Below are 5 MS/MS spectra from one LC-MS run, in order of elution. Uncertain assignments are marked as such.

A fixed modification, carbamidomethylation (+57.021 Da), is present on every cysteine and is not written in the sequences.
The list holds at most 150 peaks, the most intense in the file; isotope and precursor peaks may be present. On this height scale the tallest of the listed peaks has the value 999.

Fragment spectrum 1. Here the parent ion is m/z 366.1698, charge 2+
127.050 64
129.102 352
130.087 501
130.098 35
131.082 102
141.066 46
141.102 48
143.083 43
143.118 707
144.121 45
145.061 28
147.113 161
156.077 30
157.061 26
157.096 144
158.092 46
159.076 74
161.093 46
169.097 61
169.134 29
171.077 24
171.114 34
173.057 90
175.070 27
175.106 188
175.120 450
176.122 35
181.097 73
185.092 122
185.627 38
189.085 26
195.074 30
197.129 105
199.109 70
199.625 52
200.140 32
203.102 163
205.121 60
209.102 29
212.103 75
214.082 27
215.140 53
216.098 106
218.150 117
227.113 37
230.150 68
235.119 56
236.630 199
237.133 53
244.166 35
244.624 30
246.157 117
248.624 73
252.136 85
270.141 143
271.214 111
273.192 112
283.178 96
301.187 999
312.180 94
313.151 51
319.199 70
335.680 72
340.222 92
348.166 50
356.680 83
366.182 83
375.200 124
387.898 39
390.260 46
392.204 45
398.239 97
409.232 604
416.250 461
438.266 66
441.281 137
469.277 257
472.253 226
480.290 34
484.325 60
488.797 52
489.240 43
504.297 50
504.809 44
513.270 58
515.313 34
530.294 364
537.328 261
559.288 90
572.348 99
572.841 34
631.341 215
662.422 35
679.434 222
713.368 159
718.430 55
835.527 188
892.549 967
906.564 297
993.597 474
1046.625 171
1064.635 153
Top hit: GDSPEAR - toss-up
Fragment annotation: y1 (175.12), y4 (472.25), y4²⁺ (236.63), y3 (375.20), y2 (246.16), b2 (173.06), y5 (559.29), y4²⁺ 13C (237.13), y1-NH3 (158.09), y1 13C (176.12), a2 (145.06)

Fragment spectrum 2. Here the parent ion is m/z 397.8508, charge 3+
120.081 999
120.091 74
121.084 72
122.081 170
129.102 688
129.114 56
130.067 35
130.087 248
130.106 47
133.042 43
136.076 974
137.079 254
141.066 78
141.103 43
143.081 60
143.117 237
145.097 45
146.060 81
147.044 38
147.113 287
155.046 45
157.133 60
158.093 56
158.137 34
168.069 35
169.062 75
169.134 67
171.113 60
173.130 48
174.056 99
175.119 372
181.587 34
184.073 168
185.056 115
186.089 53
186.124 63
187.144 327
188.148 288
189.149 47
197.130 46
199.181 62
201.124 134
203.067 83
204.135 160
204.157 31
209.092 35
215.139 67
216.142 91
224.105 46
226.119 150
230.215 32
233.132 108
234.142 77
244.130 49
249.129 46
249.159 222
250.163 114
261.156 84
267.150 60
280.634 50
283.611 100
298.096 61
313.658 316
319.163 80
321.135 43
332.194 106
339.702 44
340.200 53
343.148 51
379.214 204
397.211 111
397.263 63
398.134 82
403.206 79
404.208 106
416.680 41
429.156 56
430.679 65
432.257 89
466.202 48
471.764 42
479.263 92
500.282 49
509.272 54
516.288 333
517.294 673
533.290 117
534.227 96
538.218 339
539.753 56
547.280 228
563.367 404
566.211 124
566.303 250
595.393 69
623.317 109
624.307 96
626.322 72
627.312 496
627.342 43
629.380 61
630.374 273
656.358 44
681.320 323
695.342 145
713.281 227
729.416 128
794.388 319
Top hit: QGT[Dehydrated]CHFFANK - likely
Fragment annotation: F immonium (120.08), y1-H2O (129.10), a5 (538.22), y1 (147.11), y1-NH3 (130.09), b6 (713.28), b5 (566.21), y3 (332.19), b5²⁺ (283.61), y4 (479.26), y2 (261.16), b2-NH3 (169.06), y5 (626.32), F immonium 13C (121.08), b7²⁺ (430.68), a2 (158.09), b4 (429.16), b2 (186.09), y2-NH3 (244.13), b8²⁺ (466.20), C(cam) immonium (133.04)

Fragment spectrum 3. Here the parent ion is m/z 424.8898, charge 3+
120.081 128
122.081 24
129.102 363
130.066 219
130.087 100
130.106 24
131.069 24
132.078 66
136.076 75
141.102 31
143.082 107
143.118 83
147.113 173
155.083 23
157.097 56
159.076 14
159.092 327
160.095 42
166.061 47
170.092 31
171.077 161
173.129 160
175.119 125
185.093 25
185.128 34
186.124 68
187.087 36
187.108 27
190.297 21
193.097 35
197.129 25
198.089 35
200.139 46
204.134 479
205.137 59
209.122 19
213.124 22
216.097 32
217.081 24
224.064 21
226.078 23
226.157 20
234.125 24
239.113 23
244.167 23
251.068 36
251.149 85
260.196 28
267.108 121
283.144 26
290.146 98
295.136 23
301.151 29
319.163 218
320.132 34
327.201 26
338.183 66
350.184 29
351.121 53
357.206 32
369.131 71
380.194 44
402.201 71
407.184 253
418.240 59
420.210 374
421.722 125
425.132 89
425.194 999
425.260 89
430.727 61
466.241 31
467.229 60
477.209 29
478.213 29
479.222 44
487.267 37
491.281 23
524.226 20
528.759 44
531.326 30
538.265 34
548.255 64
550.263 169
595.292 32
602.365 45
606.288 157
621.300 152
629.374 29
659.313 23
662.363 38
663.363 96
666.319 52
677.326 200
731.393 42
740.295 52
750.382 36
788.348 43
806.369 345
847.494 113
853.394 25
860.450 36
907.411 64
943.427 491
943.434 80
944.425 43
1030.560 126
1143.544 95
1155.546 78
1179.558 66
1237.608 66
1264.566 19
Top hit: NQGIEEALKN[Deamidated]R - very likely
Fragment annotation: y9 (1030.56), y1 (175.12), y7-H2O²⁺ (421.72), y2 (290.15), y7²⁺ (430.73), y3 (418.24), y5 (602.37), y8²⁺ (487.27), y7 (860.45), y6-H2O²⁺ (357.21), y4 (531.33), b2-NH3 (226.08)

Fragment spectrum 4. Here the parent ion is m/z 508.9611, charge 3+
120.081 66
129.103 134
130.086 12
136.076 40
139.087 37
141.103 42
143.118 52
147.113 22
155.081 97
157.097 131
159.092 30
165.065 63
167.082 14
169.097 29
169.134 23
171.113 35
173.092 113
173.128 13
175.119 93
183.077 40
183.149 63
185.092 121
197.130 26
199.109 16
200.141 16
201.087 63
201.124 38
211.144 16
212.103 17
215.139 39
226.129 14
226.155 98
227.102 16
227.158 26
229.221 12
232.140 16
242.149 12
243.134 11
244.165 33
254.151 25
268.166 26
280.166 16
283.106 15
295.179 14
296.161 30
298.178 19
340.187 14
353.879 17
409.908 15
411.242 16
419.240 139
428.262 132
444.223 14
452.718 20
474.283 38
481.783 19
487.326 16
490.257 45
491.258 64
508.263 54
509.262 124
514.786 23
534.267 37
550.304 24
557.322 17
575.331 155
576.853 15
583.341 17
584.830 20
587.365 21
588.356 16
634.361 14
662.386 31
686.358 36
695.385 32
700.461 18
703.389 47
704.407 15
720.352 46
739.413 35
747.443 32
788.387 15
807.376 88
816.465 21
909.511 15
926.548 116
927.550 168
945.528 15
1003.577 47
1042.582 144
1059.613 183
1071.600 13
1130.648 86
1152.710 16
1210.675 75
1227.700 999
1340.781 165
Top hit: SPLPAPPR[Methyl]PFLYR - very likely
Fragment annotation: y10 (1227.70), y8 (1059.61), b9 (927.55), y11 (1340.78), y8-NH3 (1042.58), a2 (157.10), b2 (185.09), y1 (175.12), y9 (1130.65), y10-NH3 (1210.68), F immonium (120.08), int PL-CO (183.15), int PA-CO (141.10), Y immonium (136.08), y5 (695.39), y11-NH3²⁺ (662.39), int PA (169.10), b3 (298.18), y7²⁺ (481.78), int PL (211.14), b3-H2O (280.17), y10³⁺ (409.91), y7-NH3 (945.53), b2-H2O (167.08)

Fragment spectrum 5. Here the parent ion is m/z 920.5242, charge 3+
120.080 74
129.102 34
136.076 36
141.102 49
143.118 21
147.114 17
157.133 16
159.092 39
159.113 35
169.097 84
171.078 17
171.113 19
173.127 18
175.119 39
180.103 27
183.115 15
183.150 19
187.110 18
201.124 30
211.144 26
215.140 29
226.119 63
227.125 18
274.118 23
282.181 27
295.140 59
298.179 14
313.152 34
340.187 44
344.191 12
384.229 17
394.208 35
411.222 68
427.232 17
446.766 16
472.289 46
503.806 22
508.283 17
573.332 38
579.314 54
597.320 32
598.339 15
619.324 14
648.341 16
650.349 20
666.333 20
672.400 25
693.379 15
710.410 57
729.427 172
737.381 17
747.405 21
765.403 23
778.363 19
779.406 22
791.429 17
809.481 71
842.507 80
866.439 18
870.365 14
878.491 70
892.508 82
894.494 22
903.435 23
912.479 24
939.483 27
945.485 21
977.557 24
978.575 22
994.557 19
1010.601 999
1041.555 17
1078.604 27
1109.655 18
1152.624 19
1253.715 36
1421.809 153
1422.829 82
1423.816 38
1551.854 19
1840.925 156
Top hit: SVPLEASVLVTIEPAGSVPALGVTPTVR - very likely
Fragment annotation: y10 (1010.60), y7 (729.43), y15 (1421.81), b2-H2O (169.10), y8 (842.51), b9-H2O (878.49), int PLEA (411.22), int PAG (226.12), b6-H2O (579.31), y4 (472.29), int PLE (340.19), y1 (175.12), y5 (573.33), y13 (1253.72), a2 (159.11), int PAGS (313.15), b6 (597.32), int VT (201.12), int TI (215.14), b11-H2O (1078.60), int PAL (282.18), int PL (211.14), y6 (672.40), b10-H2O (977.56), b8-H2O (765.40), int LG-CO (143.12), b7-H2O (666.33), int LG (171.11), int PL-CO (183.15), b2 (187.11), int PAG 13C (227.13), int VT-CO (173.13), y11 (1109.66), b5-H2O (508.28)

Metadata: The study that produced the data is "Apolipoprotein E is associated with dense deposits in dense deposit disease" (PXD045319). The sample comes from Homo sapiens. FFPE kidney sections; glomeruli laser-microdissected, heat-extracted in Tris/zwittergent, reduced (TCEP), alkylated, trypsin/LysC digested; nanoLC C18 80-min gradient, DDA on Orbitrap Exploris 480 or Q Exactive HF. Sample conditions: material: laser-microdissected glomeruli (FFPE kidney biopsy). Peptides were generated by digestion with trypsin.